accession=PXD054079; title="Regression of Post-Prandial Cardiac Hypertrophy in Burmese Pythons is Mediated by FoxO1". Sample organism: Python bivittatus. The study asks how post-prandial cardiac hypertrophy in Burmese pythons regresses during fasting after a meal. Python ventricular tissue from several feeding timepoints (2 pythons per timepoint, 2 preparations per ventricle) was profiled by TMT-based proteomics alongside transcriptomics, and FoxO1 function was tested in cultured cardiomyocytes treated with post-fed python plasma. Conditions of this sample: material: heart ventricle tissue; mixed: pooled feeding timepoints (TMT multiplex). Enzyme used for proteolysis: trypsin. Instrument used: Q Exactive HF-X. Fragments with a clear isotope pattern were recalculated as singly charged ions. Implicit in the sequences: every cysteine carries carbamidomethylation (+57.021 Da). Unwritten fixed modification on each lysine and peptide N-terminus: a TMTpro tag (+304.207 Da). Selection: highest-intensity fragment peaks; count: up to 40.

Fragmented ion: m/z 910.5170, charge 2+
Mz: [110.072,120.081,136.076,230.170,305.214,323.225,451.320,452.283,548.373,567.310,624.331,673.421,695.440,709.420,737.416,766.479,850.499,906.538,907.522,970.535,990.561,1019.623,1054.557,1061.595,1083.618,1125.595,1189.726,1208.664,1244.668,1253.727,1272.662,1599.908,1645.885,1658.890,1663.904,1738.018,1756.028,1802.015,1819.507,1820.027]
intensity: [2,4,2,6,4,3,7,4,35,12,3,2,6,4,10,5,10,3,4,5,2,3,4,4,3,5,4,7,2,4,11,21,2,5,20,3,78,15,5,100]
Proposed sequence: FDGILGM[+15.9949]AFPK (99%)
Protein match: Cathepsin D (CTSD, A0A9F2WB21); Residues: 181-191; Taxon: Python bivittatus; Neutral mass: 1819.019 Da
Peak assignments: imm(F) at 120.081 | cleaved tag at 305.214 | y1 at 451.320 | b1 at 452.283 | y2 at 548.373 | b2 at 567.310 | b3 at 624.331 | y3 at 695.440 | a4 at 709.420 | b4 at 737.416 | y4 at 766.479 | b5 at 850.499 | y6-CH4SO at 906.538 | b6 at 907.522 | y6 at 970.535 | b7-CH4SO at 990.561 | y7-CH4SO at 1019.623 | b7 at 1054.557 | b8-CH4SO at 1061.595 | y7 at 1083.618 | b8 at 1125.595 | y9-CH4SO at 1189.726 | b9-CH4SO at 1208.664 | a9 at 1244.668 | y9 at 1253.727 | b9 at 1272.662 | prec at 1820.027